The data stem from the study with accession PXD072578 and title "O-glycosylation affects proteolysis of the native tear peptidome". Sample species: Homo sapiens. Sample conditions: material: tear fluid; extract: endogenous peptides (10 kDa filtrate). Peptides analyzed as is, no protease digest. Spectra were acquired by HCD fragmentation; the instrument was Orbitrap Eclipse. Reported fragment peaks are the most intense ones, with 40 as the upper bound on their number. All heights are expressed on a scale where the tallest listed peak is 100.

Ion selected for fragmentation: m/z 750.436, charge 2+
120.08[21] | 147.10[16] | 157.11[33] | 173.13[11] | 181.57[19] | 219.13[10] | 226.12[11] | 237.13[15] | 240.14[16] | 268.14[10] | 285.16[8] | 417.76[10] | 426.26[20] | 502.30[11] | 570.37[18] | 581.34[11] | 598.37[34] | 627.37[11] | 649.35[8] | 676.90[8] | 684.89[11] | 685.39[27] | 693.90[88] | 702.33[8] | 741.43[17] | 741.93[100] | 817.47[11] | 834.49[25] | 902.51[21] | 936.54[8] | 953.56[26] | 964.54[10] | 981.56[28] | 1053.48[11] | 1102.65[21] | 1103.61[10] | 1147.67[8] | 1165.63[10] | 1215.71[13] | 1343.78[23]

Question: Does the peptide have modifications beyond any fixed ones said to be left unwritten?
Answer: None.

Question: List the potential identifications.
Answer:
* RQLSLPRFPSVSL, 99%

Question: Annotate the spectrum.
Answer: 219.13 [y2] | 502.30 [y5] | 649.35 [y6] | 902.51 [y8] | 1102.65 [y10] | 1215.71 [y11] | 1343.78 [y12] | 285.16 [b2] | 598.37 [b5] | 426.26 [b7++] | 684.89 [b12++] | 268.14 [b2-NH3] | 581.34 [b5-NH3] | 834.49 [b7-NH3] | 417.76 [b7-NH3++] | 981.56 [b8-NH3] | 1165.63 [b10-NH3] | 570.37 [a5] | 741.43 [p-H2O++] | 741.93 [p-NH3++] | 120.08 [imm(F)]

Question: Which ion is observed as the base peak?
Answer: At m/z 741.93: p-NH3++, corresponding to the whole peptide after loss of ammonia.

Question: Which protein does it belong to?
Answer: Proline-rich protein 4 (PRR4, Q16378), residues 100 to 112.

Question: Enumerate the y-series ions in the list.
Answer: y2, y5, y6, y8, y10, y11 and y12.